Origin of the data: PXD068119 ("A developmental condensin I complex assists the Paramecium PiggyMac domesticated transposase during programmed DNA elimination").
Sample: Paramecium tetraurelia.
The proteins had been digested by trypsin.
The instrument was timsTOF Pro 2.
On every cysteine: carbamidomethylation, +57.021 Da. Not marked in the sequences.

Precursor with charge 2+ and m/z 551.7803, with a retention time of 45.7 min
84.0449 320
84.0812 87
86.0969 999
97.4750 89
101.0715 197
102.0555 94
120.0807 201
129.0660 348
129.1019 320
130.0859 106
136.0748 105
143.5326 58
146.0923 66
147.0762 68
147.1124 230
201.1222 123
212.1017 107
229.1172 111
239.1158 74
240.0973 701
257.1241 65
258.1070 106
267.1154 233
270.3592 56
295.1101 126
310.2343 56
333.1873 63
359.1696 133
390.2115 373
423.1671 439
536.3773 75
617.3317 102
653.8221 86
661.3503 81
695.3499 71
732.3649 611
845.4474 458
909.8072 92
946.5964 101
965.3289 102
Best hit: EQLDNIGWK
Confidence: almost certain, 99%
PTMs: none
Chemical formula: C49H75N13O16
Calculated mass: 1101.5455 Da
Precursor mass error: +0.5 ppm
Matched intensity: 64%
Taxon: Paramecium tetraurelia
Observed mass: 1101.546 Da
Peaks accounted for:
84.0449 320 imm. E-H2O
84.0812 87 imm. K-NH3
86.0969 999 imm. L/I
97.4750 89 ?
101.0715 197 imm. Q
102.0555 94 a1
120.0807 201 ?
129.0660 348 ?
129.1019 320 y1-H2O
130.0859 106 y1-NH3
136.0748 105 ?
143.5326 58 ?
146.0923 66 ?
147.0762 68 ?
147.1124 230 y1
201.1222 123 internal LD-CO
212.1017 107 ?
229.1172 111 internal LD
239.1158 74 ?
240.0973 701 b2-H2O
257.1241 65 ?
258.1070 106 b2
267.1154 233 ?
270.3592 56 ?
295.1101 126 ?
310.2343 56 ?
333.1873 63 y2
359.1696 133 ?
390.2115 373 y3
423.1671 439 ?
536.3773 75 ?
617.3317 102 y5
653.8221 86 ?
661.3503 81 ?
695.3499 71 ?
732.3649 611 y6
845.4474 458 y7
909.8072 92 ?
946.5964 101 ?
965.3289 102 ?